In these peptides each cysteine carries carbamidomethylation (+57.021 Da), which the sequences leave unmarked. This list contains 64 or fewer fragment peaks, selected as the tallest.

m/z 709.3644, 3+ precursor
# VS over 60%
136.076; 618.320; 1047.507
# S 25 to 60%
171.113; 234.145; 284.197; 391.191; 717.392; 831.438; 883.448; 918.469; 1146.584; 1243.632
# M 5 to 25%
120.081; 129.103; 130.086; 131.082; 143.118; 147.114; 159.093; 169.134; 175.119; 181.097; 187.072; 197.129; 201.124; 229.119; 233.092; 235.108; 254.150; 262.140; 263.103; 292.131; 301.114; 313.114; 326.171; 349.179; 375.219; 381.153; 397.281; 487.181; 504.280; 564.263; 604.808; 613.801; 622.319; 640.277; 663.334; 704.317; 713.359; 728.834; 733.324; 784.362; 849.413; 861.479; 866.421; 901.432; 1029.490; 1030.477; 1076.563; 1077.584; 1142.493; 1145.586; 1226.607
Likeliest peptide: AVLLNGEGEPVESNVNLSER (confident, 99%)
Elemental formula: C89H148N26O34 | Calculated monoisotopic mass: 2125.0651 Da | Intensity explained: 59% | Backbone bonds with an ion: 13 of 19 | Species: Aspergillus oryzae | Neutral mass: 2125.071 Da
Interpreted peaks: 143.118: a_2, 169.134: int(PV-CO), 171.113: b_2, 175.119: y_1, 187.072: int(GE), 197.129: int(PV), 201.124: int(LS), 229.119: int(VE), 284.197: b_3, 301.114: int(NGE), 326.171: int(EPV), 391.191: y_3, 397.281: b_4, 504.280: y_4, 613.801: y_11-NH3++, 618.320: y_5, 622.319: y_11++, 717.392: y_6, 831.438: y_7, 866.421: b_9-NH3, 883.448: b_9, 901.432: y_8-NH3, 918.469: y_8, 1029.490: y_9-H2O, 1030.477: y_9-NH3, 1047.507: y_9, 1146.584: y_10, 1226.607: y_11-NH3, 1243.632: y_11

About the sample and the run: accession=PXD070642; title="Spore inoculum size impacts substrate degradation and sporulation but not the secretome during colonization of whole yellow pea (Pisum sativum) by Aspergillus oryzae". The study's record names Lathyrus oleraceus and Aspergillus oryzae RIB40. The sample: material: aqueous extract of colonized pea; time: 7 days; medium: whole yellow pea (solid-state fermentation). Cleaved with trypsin. For these measurements the instrument was Orbitrap Exploris 480.